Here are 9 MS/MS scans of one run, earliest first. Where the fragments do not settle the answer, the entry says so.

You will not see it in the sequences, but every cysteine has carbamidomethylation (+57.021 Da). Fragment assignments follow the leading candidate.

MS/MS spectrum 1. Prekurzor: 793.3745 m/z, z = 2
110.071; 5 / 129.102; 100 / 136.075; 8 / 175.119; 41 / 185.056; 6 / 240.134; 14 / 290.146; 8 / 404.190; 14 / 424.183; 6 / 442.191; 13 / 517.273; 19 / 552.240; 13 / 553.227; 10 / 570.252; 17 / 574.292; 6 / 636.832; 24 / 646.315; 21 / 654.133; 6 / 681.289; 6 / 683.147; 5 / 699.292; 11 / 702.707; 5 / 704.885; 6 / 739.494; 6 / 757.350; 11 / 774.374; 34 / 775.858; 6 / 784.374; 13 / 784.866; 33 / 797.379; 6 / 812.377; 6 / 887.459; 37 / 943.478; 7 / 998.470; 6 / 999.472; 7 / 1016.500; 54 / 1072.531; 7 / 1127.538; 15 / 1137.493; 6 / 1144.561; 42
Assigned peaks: 175.12 y1, 290.15 y2, 404.19 y3, 517.27 y4, 646.32 y5, 774.37 y6, 887.46 y7, 1016.50 y8, 1144.56 y9, 636.83 y10^2, 185.06 b2, 442.19 b4, 570.25 b5, 699.29 b6, 812.38 b7, 757.35 y6-NH3, 999.47 y8-NH3, 1127.54 y9-NH3, 424.18 b4-H2O, 552.24 b5-H2O, 553.23 b5-NH3, 681.29 b6-H2O, 784.37 p-H2O^2, 784.87 p-NH3^2
First choice: SN(-17.03)EKQELQELNDR, probability 0.75; else other, probability 0.25

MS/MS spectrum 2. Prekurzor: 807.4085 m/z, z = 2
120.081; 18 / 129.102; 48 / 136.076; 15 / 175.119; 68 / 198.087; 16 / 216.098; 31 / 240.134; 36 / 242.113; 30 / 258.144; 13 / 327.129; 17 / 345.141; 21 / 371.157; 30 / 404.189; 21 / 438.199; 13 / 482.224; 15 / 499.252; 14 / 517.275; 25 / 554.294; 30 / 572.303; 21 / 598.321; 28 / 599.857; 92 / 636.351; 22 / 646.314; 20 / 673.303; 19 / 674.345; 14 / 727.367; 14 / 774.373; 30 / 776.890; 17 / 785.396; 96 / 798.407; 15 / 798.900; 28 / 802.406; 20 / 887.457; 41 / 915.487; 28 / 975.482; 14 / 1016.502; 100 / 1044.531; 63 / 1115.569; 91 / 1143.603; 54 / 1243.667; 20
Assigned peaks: 175.12 y1, 404.19 y3, 517.28 y4, 646.31 y5, 774.37 y6, 887.46 y7, 1016.50 y8, 1115.57 y9, 1243.67 y10, 242.11 b2, 371.16 b3, 499.25 b4, 598.32 b5, 727.37 b6, 482.22 b4-NH3, 798.41 p-H2O^2, 798.90 p-NH3^2, 240.13 internal EK-H2O, 258.14 internal EK
First choice: (+26.02)-TNEKVELQELNDR, probability 0.80; else other, probability 0.20

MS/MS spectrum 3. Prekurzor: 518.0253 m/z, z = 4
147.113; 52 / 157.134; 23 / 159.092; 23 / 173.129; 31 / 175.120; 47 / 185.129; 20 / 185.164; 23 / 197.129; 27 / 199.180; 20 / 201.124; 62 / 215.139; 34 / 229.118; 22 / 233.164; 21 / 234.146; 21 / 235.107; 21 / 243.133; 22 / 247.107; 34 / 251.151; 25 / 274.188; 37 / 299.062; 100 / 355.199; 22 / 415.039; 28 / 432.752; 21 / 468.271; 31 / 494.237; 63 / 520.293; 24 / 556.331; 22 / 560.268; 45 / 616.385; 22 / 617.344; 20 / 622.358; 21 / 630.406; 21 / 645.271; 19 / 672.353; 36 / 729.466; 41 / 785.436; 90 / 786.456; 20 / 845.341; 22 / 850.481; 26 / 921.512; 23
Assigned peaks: 147.11 y1, 616.39 y5, 729.47 y6, 556.33 y10^2, 645.27 b6, 845.34 b8
First choice: GHYTEGAELVD(-18.01)SVLDVVRK, probability 0.30; else GHYTEGAELVDS(-18.01)VLDVVRK, probability 0.05; else other, probability 0.65

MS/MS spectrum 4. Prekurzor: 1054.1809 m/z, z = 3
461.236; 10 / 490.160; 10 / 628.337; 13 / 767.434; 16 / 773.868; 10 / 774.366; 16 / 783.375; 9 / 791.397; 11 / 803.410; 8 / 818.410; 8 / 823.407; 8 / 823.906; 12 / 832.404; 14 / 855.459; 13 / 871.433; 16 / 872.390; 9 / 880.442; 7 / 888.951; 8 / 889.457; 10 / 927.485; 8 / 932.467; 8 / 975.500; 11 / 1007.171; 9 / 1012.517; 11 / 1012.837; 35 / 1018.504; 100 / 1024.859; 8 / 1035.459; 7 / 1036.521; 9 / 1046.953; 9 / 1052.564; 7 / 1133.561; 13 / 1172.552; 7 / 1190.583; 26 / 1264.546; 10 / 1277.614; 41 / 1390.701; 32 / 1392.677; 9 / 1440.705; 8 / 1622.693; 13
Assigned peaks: 490.16 b4, 832.40 b14^2, 888.95 b15^2, 932.47 b16^2, 773.87 b13-H2O^2, 774.37 b13-NH3^2, 823.41 b14-H2O^2, 823.91 b14-NH3^2, 880.44 b15-NH3^2, 1277.61 b23-NH3^2, 889.46 b15^2 13C
First choice: CDVDIRKDLYANTVLSGGTTMYPDIADR selected as M+1, probability 0.55; else other, probability 0.45

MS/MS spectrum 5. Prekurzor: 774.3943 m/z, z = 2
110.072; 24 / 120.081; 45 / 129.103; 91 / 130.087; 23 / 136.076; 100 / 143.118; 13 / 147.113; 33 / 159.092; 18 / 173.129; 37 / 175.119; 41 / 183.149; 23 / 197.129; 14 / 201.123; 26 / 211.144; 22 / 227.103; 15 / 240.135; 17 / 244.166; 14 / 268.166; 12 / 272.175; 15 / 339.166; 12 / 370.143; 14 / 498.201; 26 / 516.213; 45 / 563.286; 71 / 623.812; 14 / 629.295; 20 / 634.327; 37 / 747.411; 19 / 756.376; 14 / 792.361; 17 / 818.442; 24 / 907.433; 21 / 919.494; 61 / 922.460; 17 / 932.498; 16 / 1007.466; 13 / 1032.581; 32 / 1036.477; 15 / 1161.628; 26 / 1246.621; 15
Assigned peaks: 147.11 y1, 563.29 y5, 634.33 y6, 747.41 y7, 818.44 y8, 919.49 y9, 1032.58 y10, 1161.63 y11, 516.21 b4, 629.30 b5, 129.10 y1-H2O, 130.09 y1-NH3, 370.14 b3-NH3, 498.20 b4-H2O
First choice: M(+15.99)Q(-17.03)KEITALAPSTMK, probability 0.75; else other, probability 0.25

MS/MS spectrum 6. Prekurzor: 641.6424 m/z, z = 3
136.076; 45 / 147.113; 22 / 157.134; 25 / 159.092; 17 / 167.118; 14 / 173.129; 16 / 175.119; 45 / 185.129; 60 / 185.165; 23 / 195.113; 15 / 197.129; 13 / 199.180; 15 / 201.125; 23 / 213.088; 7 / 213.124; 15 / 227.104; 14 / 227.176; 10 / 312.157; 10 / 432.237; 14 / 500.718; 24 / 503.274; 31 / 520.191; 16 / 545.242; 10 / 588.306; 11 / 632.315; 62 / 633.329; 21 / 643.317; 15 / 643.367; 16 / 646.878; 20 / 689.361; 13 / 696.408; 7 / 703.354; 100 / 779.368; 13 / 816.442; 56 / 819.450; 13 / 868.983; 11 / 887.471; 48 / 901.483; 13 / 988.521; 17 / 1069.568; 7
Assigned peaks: 175.12 y1, 432.24 y3, 503.27 y4, 632.32 y5, 703.35 y6, 816.44 y7, 887.47 y8, 988.52 y9, 213.12 b2, 520.19 b4, 195.11 b2-H2O, 185.13 a2, 173.13 internal LS-CO, 201.13 internal LS, 159.09 imm W
First choice: (+42.01)-AVCM(+15.99)LSNTTAIAEAWAR, probability 0.75; else other, probability 0.25

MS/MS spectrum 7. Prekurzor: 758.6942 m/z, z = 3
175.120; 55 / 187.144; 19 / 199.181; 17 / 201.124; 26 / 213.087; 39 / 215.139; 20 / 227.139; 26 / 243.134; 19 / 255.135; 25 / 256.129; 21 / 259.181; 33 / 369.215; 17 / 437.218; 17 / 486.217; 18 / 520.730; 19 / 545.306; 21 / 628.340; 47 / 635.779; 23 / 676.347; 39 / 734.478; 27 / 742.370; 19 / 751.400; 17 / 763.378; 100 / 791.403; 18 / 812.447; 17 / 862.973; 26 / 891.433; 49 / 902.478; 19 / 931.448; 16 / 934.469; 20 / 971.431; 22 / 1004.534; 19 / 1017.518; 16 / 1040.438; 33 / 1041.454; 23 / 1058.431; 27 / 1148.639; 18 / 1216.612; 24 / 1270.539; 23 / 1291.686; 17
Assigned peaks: 175.12 y1, 545.31 y4, 676.35 y5, 763.38 y6, 891.43 y7, 1004.53 y8, 1216.61 y10, 971.43 b8, 486.22 b8^2, 1270.54 b11, 635.78 b11^2, 437.22 y7-H2O^2, 1040.44 b9-H2O, 520.73 b9-H2O^2, 259.18 a2, 201.12 internal LS, 213.09 internal PD
First choice: (+26.02)-IFCCHGGLSPDLQSMEQIR, probability 0.30; else other, probability 0.70

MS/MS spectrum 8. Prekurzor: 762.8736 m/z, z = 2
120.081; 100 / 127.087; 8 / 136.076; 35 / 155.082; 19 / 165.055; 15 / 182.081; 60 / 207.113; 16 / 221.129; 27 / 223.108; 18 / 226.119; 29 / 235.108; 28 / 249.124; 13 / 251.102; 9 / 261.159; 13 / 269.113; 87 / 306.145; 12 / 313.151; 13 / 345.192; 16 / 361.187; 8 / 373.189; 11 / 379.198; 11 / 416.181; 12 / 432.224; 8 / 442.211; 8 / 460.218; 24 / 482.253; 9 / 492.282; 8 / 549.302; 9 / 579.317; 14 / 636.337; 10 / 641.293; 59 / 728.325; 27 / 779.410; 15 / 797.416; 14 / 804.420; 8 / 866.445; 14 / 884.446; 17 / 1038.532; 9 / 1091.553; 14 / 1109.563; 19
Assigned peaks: 182.08 y1, 269.11 y2, 416.18 y3, 641.29 y6, 728.33 y7, 249.12 b2, 306.15 b3, 797.42 b8, 884.45 b9, 1038.53 b11, 1109.56 b12, 251.10 y2-H2O, 779.41 b8-H2O, 866.45 b9-H2O, 1091.55 b12-H2O, 221.13 a2, 127.09 internal GP-CO, 155.08 internal GP, 207.11 internal FS-CO, 226.12 internal PGA, 235.11 internal FS, 313.15 internal SPGA, 373.19 internal PGAF, 379.20 internal PPPS, 460.22 internal PGAFS, 492.28 internal PPPSL, 579.32 internal PPPSLS, 120.08 imm F, 136.08 imm Y
First choice: TFGPPPSLSPGAFSY, probability 0.99

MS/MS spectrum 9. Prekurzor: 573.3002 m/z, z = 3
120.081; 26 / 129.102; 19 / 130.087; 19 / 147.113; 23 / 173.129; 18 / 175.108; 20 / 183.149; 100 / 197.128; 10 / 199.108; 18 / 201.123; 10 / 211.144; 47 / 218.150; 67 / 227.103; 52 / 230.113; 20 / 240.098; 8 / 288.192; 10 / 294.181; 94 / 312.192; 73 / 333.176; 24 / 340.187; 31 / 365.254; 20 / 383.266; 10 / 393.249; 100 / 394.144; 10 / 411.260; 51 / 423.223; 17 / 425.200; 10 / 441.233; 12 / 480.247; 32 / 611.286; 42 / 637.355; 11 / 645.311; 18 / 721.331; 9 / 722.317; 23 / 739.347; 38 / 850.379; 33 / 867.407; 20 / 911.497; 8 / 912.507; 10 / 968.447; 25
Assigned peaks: 147.11 y1, 218.15 y2, 333.18 y3, 480.25 y4, 611.29 y5, 739.35 y6, 867.41 y7, 968.45 y8, 211.14 b2, 312.19 b3, 411.26 b4, 637.36 b6, 129.10 y1-H2O, 130.09 y1-NH3, 201.12 y2-NH3, 721.33 y6-H2O, 722.32 y6-NH3, 850.38 y7-NH3, 425.20 y7-H2O^2, 645.31 y11-H2O^2, 294.18 b3-H2O, 393.25 b4-H2O, 183.15 a2, 383.27 a4, 197.13 internal VP, 199.11 internal PE-CO, 227.10 internal PE, 230.11 internal TQ, 340.19 internal PEL, 394.14 internal MFD, 441.23 internal PELT, 120.08 imm F
First choice: (+26.02)-ALTVPELTQQMFDAK, probability 0.90

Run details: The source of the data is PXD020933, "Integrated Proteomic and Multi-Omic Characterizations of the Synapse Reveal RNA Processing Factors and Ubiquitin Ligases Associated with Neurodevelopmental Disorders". The study's record names Homo sapiens and Mus musculus. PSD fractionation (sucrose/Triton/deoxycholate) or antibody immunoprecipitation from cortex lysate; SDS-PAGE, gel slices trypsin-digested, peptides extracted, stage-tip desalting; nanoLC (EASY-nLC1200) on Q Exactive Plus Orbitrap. Sample details: strain: hiPSC-derived induced neurons; material: induced neurons; time: 3 weeks; extract: postsynaptic density fraction. The protease here was trypsin. Fragmentation type: HCD.